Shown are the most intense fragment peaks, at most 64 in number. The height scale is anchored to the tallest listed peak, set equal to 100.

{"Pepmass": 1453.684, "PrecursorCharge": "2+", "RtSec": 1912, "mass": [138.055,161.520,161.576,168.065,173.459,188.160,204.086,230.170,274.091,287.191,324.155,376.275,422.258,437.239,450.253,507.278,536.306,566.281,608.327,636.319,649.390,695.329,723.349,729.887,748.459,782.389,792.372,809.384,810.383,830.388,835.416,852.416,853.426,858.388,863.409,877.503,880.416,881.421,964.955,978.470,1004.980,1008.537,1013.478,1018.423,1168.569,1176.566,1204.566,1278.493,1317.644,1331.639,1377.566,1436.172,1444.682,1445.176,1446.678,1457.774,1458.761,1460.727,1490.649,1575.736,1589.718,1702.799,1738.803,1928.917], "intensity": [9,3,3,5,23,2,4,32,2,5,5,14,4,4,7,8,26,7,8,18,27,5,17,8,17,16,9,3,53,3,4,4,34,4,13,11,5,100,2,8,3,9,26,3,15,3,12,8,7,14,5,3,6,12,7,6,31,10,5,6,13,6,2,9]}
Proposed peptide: [TMT6plex]-GYGESSAPPEIEEYC[Carbamidomethyl]MEVLC[Carbamidomethyl]K[TMT6plex]
Confidence: 99%
Mods: a TMT 6/10/11-plex tag on the N-terminus, carbamidomethylation on C15, carbamidomethylation on C20 and a TMT 6/10/11-plex tag on K21
Explained intensity: 79%
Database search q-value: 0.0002
Neutral mass: 2905.353 Da
Order taken from the database: P9-E10
What each peak is: 376.275 [y1] | 536.306 [y2] | 649.390 [y3] | 748.459 [y4] | 877.503 [y5] | 1008.537 [y6] | 1168.569 [y7] | 1331.639 [y8] | 1589.718 [y10] | 1702.799 [y11] | 1928.917 [y13] | 964.955 [y13^2+] | 1013.478 [y14^2+] | 287.191 [b1] | 450.253 [b2] | 507.278 [b3] | 636.319 [b4] | 723.349 [b5] | 810.383 [b6] | 881.421 [b7] | 978.470 [b8] | 1204.566 [b10] | 1317.644 [b11] | 1446.678 [b12] | 1575.736 [b13] | 1738.803 [b14] | 792.372 [b6-18] | 863.409 [b7-18] | 422.258 [a2] | 608.327 [a4] | 782.389 [a6] | 853.426 [a7] | 1176.566 [a10] | 1444.682 [p-18^2+] | 1445.176 [p-17^2+] | 324.155 [internal PPE] | 437.239 [internal PPEI] | 566.281 [internal PPEIE] | 695.329 [internal PPEIEE] | 230.170 [tag ion]

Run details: The origin of the sample is Homo sapiens. Conditions of this sample: material: sperm from semen; clinical group: normal. The protease used was trypsin. Acquired on Orbitrap Fusion with HCD.